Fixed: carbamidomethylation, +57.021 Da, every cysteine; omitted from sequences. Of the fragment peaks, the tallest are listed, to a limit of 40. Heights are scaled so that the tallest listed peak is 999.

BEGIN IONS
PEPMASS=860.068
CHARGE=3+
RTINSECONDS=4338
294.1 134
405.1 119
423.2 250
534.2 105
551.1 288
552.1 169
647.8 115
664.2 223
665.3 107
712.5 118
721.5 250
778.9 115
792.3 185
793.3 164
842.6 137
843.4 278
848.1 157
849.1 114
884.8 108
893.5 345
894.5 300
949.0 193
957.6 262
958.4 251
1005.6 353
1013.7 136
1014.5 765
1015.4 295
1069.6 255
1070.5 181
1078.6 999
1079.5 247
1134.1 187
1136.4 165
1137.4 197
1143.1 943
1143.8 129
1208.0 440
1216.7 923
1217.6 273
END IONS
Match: RAGAEGSSNVFSMFDQTQ[Deamidated]IQEFK (weak); else RAGAEGSSNVFSMFDQTQIQ[Deamidated]EFK (very weak); else RAGAEGSSNVFSMFDQ[Deamidated]TQIQEFK (very weak)
Neutral mass: 2577.182 Da
Peak assignments for the first candidate: 294.1 -> y2; 405.1 -> y3-H2O; 423.2 -> y3; 534.2 -> y4-NH3; 551.1 -> y4; 647.8 -> b13++; 664.2 -> y5; 665.3 -> y5 isotope; 721.5 -> b14++; 778.9 -> b15++; 793.3 -> y6; 884.8 -> b17-NH3++ or b17-H2O++; 893.5 -> b17++; 949.0 -> b18-H2O++; 1005.6 -> b19-H2O++; 1014.5 -> b19++; 1069.6 -> b20-H2O++; 1078.6 -> b20++; 1134.1 -> b21-H2O++; 1137.4 -> y9; 1143.1 -> b21++; 1208.0 -> b22-H2O++ or b22-NH3++; 1216.7 -> b22++

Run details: Protein digestion was performed with trypsin. The peptide ions were fragmented by CID. The fragment scans are low resolution (about ±0.5 m/z).